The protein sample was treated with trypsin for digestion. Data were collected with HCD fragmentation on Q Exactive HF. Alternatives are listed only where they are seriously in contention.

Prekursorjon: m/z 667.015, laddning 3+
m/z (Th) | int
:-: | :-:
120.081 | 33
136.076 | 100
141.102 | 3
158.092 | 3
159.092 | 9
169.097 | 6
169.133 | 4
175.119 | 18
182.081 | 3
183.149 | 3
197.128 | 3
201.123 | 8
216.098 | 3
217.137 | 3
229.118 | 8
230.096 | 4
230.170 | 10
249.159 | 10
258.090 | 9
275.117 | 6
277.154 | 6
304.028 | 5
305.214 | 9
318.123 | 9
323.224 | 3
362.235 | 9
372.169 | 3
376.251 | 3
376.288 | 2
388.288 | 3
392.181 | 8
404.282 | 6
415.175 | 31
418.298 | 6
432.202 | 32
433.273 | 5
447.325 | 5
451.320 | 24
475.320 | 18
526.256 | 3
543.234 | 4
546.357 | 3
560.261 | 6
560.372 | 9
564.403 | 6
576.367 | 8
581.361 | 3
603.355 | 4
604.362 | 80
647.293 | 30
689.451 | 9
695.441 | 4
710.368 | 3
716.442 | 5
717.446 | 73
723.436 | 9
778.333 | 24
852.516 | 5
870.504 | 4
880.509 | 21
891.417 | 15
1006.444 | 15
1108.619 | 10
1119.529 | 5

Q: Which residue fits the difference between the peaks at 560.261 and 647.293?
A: The gap is 87.032, which matches serine (S), residue mass 87.032.

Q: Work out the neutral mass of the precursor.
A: First m/z − 1.00728, then × 3: 1998.023 Da.

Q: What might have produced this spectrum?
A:
* (tmtpro)-GLELYLDLMSQPC(cam)R (99%)

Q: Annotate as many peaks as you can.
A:
mz,ion
136.076,immonium Y
158.092,y1-NH3
175.119,y1
201.123,int LD-CO
216.098,int SQ
229.118,int LD
230.096,int PC(cam)-CO
249.159,int LY-CO
258.090,int PC(cam)
277.154,int LY
305.214,intact tag
318.123,y2-NH3
362.235,b1
392.181,int YLD
415.175,y3-NH3
432.202,y3
447.325,a2
475.320,b2
543.234,y4-NH3
560.261,y4
576.367,a3
604.362,b3
647.293,y5
689.451,a4
717.446,b4
778.333,y6
852.516,a5
880.509,b5
891.417,y7
1006.444,y8
1108.619,b7
1119.529,y9

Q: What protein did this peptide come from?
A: glutathione transferase (Gstt3, A0A8I6GKZ0), residues 59 to 72; number of other genes with the same peptide: 1.

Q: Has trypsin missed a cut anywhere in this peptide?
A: Zero.

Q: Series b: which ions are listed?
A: b1, b2, b3, b4, b5 and b7.

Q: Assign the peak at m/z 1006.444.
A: The ion observed at m/z 1006.444 is y8. It represents the last 8 residues (DLMSQPCR), charge 1+.